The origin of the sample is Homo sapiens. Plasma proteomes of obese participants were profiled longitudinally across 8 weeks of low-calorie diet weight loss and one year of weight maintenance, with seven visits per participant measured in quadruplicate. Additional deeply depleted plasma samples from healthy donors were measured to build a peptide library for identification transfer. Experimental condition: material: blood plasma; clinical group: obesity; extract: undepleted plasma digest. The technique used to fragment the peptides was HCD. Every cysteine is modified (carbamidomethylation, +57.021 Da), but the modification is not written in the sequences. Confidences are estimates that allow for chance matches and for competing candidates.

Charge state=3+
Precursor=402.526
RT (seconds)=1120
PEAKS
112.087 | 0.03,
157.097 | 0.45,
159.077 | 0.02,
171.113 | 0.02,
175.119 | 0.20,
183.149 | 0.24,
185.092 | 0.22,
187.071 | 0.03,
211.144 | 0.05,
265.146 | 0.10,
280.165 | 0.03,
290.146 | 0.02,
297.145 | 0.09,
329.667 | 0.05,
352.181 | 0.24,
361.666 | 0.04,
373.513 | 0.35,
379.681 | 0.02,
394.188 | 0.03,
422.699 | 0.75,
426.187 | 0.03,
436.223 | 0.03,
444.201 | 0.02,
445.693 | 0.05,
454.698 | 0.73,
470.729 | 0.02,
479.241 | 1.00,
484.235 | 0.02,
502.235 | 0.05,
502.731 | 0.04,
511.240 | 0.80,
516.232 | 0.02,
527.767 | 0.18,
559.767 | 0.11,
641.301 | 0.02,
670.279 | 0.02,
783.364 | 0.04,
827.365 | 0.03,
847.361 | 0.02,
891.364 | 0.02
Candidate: SPLGEEM[+15.9949]RDR (prob. 99%)
PTMs: oxidation on M7; Calculated mass: 1204.5506 Da; Bonds covered: 8 of 9; From protein: Apolipoprotein A-I (APOA1, P02647); Taxon: Homo sapiens; Stretches of unproven order: M7-R8
Annotation: 112.087 [Imm-R-NH3]; 157.097 [a2]; 159.077 [int GE-CO]; 171.113 [int LG]; 175.119 [y1]; 183.149 [int PL-CO]; 185.092 [b2]; 187.071 [int GE]; 211.144 [int PL]; 265.146 [y4-CH4SO(2+)]; 280.165 [b3-H2O]; 290.146 [y2]; 297.145 [y4(2+)]; 329.667 [y5-CH4SO(2+)]; 361.666 [y5(2+)]; 373.513 [y9(3+)]; 394.188 [y6-CH4SO(2+)]; 422.699 [y7-CH4SO(2+)]; 426.187 [y6(2+)]; 445.693 [y7-H2O(2+)]; 454.698 [y7(2+)]; 479.241 [y8-CH4SO(2+)]; 502.235 [y8-H2O(2+)]; 502.731 [y8-NH3(2+)]; 511.240 [y8(2+)]; 516.232 [b9(2+)]; 527.767 [y9-CH4SO(2+)]; 559.767 [y9(2+)]; 891.364 [y7-NH3]